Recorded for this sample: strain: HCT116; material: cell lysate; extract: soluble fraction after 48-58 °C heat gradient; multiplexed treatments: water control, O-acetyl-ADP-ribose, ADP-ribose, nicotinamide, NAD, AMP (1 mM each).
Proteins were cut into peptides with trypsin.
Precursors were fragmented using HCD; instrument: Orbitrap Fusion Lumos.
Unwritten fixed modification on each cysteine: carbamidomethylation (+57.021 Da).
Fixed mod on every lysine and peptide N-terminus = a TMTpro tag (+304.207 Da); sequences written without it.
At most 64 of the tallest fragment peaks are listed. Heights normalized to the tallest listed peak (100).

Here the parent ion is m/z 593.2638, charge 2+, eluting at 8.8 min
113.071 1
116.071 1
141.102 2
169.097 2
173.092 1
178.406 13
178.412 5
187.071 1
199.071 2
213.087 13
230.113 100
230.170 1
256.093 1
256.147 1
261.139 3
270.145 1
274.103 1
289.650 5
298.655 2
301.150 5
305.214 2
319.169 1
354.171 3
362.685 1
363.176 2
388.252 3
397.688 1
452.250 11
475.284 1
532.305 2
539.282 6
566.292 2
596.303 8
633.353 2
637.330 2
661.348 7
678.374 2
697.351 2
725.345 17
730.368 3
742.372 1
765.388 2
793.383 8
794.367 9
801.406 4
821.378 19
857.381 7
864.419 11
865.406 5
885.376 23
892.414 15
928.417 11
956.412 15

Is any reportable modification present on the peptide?
Yes, list oxidation on M1.

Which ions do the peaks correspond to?
internal-AP-CO = 141.102 | internal-AP = 169.097 | internal-GE = 187.071 | y2-NH3 = 213.087 | y2 = 230.113 | internal-SGE-H2O = 256.093 | internal-SGE = 274.103 | y3 = 301.150 | whole tag = 305.214 | b1 = 452.250 | b2-CH4SO = 475.284 | b3-CH4SO = 532.305 | b2 = 539.282 | b3 = 596.303 | b4-CH4SO = 661.348 | a4 = 697.351 | b4 = 725.345 | b5-CH4SO = 821.378 | a5 = 857.381 | b5 = 885.376 | b6-CH4SO = 892.414 | a6 = 928.417 | b6 = 956.412

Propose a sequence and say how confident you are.
M(+15.99)SGECAPN
Certainty: 99%
Runners-up: nothing close

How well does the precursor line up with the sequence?
Theoretical m/z 593.2636; mass error +0.3 ppm.

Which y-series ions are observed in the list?
y2 and y3.

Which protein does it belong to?
Keratin, type II cytoskeletal 1 (KRT1, P04264), residues 493 to 500.

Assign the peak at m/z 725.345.
The annotation at m/z 725.345 is b4, which stands for the first 4 residues (MSGE), charge 1+.